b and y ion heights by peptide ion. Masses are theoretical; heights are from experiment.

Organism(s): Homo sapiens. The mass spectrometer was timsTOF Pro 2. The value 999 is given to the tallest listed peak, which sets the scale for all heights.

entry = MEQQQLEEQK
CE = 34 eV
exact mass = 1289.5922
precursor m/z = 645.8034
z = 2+
261.090; 999 b2
389.149; 799 b3
404.214; 131 y3
517.208; 970 b4
533.257; 468 y4
645.266; 154 b5
646.341; 691 y5
758.350; 354 b6
774.399; 537 y6
902.458; 468 y7
1030.516; 491 y8
1159.559; 542 y9

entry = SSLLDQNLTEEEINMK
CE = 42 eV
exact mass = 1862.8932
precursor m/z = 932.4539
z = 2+
278.153; 91 y2
288.155; 999 b3
392.196; 607 y3
401.239; 465 b4
505.280; 817 y4
516.266; 657 b5
634.323; 461 y5
644.325; 593 b6
758.368; 342 b7
763.365; 392 y6
871.452; 949 b8
892.408; 602 y7
972.500; 484 b9
993.456; 616 y8
1101.542; 502 b10
1106.540; 753 y9
1220.583; 370 y10
1230.585; 379 b11
1359.627; 242 b12
1463.668; 379 y12
1472.712; 100 b13
1586.754; 465 b14

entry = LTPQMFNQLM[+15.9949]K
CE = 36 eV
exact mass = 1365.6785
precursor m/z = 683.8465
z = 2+
294.148; 635 y2
407.232; 500 y3
571.291; 216 b5
649.334; 500 y5
718.359; 594 b6
796.402; 999 y6
832.402; 797 b7
927.443; 711 y7
960.461; 405 b8
1055.501; 175 y8
1152.554; 441 y9
1253.602; 621 y10

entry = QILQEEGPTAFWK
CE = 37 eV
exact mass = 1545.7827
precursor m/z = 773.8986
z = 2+
480.261; 568 y3
483.293; 358 b4
612.335; 392 b5
741.378; 999 b6
749.398; 323 y6
806.420; 411 y7
935.462; 583 y8
1064.505; 397 y9
1192.563; 269 y10
1214.605; 543 b11
1305.647; 984 y11
1400.684; 348 b12

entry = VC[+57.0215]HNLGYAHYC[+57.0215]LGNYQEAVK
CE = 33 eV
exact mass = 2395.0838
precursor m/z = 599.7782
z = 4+
341.160; 790 b6(2+)
397.165; 552 b3
446.261; 542 y4
511.208; 380 b4
526.740; 999 b9(2+)
574.320; 633 y5
591.285; 690 y10(2+)
608.272; 433 b10(2+)
624.292; 509 b5
681.314; 557 b6
688.287; 842 b11(2+)
737.383; 366 y6
773.340; 704 b13(2+)
830.361; 780 b14(2+)
844.377; 476 b7
851.426; 461 y7
858.396; 376 y14(2+)
908.447; 423 y8
915.414; 599 b8
943.449; 538 y16(2+)
1181.562; 809 y10

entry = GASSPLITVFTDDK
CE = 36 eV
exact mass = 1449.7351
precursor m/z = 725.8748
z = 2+
400.183; 748 b5
513.267; 364 b6
625.283; 659 y5
626.351; 823 b7
724.351; 855 y6
727.398; 63 b8
825.399; 622 y7
938.483; 999 y8
1051.567; 635 y9
1148.620; 710 y10

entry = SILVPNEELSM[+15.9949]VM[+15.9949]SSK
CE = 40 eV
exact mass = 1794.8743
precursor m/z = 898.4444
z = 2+
314.207; 999 b3
413.276; 674 b4
468.212; 304 y4
510.329; 300 b5
801.348; 570 y7
1172.517; 366 y10
1286.560; 812 y11
1383.613; 358 y12

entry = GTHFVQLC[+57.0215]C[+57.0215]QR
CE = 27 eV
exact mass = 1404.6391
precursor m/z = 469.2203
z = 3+
296.135; 165 b3
303.178; 367 y2
392.211; 203 b7(2+)
443.204; 222 b4
463.208; 593 y3
542.272; 300 b5
623.239; 626 y4
670.331; 368 b6
736.323; 999 y5
783.415; 198 b7
864.381; 130 y6

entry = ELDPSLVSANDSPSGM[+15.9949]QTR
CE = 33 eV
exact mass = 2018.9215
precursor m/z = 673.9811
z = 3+
276.167; 498 y2
348.161; 33 y6(2+)
358.161; 309 b3
396.687; 750 y7(2+)
404.225; 382 y3
440.203; 395 y8(2+)
542.246; 275 b5
551.261; 305 y4
590.257; 640 y11(2+)
608.282; 558 y5
633.773; 640 y12(2+)
655.330; 206 b6
683.307; 518 y13(2+)
695.314; 478 y6
739.849; 471 y14(2+)
754.398; 418 b7
792.367; 999 y7
841.430; 309 b8
879.399; 368 y8
889.405; 564 y17(2+)
994.426; 329 y9
1266.538; 332 y12

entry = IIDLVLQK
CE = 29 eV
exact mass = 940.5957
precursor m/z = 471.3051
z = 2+
275.171; 295 y2
342.202; 475 b3
388.255; 999 y3
455.286; 301 b4
487.324; 427 y4
554.355; 409 b5
600.408; 406 y5
715.435; 795 y6
828.519; 915 y7

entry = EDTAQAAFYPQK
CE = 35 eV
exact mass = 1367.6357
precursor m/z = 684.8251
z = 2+
275.171; 337 y2
346.124; 239 b3
372.224; 999 y3
417.162; 225 b4
535.287; 666 y4
545.220; 352 b5
616.257; 337 b6
682.356; 352 y5
687.294; 267 b7
753.393; 342 y6
824.430; 878 y7
834.363; 298 b8
952.489; 168 y8
1023.526; 310 y9
1124.573; 264 y10
1239.600; 149 y11

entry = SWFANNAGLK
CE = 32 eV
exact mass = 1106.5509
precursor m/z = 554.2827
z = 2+
274.119; 460 b2
317.218; 154 y3
388.255; 228 y4
421.187; 235 b3
502.298; 52 y5
616.341; 267 y6
687.378; 999 y7
834.447; 524 y8

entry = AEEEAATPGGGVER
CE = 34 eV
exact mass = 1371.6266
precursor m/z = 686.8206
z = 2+
330.130; 999 b3
459.172; 696 b4
460.251; 533 y4
530.209; 808 b5
574.294; 253 y6
601.246; 819 b6
671.347; 668 y7
702.294; 853 b7
772.395; 629 y8
843.432; 876 y9
856.368; 258 b9
914.469; 584 y10
1043.512; 359 y11
1069.480; 612 b12
1172.554; 449 y12

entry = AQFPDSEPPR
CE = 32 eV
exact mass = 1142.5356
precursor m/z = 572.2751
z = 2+
200.103; 265 b2
272.172; 271 y2
347.171; 127 b3
369.224; 315 y3
444.224; 169 b4
498.267; 106 y4
585.299; 250 y5
700.326; 252 y6
797.379; 999 y7
944.447; 647 y8
969.431; 225 b9